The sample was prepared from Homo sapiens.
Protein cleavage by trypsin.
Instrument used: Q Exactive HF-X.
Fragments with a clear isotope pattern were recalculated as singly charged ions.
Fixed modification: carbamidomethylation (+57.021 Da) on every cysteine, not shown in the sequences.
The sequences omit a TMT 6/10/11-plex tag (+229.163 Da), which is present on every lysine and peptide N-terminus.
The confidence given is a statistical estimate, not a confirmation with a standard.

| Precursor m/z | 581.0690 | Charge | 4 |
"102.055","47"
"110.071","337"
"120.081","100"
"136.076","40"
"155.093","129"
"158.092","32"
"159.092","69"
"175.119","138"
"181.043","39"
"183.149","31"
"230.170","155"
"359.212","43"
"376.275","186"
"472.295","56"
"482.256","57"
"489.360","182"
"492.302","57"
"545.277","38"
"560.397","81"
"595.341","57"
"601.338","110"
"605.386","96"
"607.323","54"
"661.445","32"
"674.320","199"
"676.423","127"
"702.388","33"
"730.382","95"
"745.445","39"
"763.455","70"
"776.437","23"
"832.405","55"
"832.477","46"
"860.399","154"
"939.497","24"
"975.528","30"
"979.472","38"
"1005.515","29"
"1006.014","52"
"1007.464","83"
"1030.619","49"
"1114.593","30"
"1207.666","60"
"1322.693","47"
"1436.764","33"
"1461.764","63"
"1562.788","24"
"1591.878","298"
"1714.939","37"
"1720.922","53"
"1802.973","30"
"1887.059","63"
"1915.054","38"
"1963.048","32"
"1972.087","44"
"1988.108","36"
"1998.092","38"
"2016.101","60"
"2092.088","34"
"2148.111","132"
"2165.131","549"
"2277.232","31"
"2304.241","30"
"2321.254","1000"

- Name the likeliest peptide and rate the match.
  - ELEELRDKNESLTMR	very high

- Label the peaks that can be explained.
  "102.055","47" Imm-E
"110.071","337" ?
"120.081","100" ?
"136.076","40" ?
"155.093","129" ?
"158.092","32" y1-NH3
"159.092","69" ?
"175.119","138" y1
"181.043","39" ?
"183.149","31" ?
"230.170","155" intact tag
"359.212","43" b1
"376.275","186" ?
"472.295","56" b2
"482.256","57" ?
"489.360","182" ?
"492.302","57" ?
"545.277","38" ?
"560.397","81" ?
"595.341","57" ?
"601.338","110" b3
"605.386","96" ?
"607.323","54" y5
"661.445","32" ?
"674.320","199" ?
"676.423","127" ?
"702.388","33" a4
"730.382","95" b4
"745.445","39" ?
"763.455","70" ?
"776.437","23" ?
"832.405","55" y7-H2O
"832.477","46" ?
"860.399","154" ?
"939.497","24" ?
"975.528","30" ?
"979.472","38" ?
"1005.515","29" ?
"1006.014","52" ?
"1007.464","83" ?
"1030.619","49" ?
"1114.593","30" b7
"1207.666","60" y8
"1322.693","47" y9
"1436.764","33" ?
"1461.764","63" y10-NH3
"1562.788","24" ?
"1591.878","298" y11
"1714.939","37" b10
"1720.922","53" y12
"1802.973","30" ?
"1887.059","63" a12
"1915.054","38" b12
"1963.048","32" y14
"1972.087","44" ?
"1988.108","36" a13
"1998.092","38" b13-H2O
"2016.101","60" b13
"2092.088","34" ?
"2148.111","132" ?
"2165.131","549" ?
"2277.232","31" ?
"2304.241","30" ?
"2321.254","1000" precursor

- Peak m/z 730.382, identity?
  m/z 730.382, ion b4, the first 4 residues (ELEE), charge 1+.

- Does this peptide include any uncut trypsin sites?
  Missed cleavages: 2; C-terminal to R6 and K8.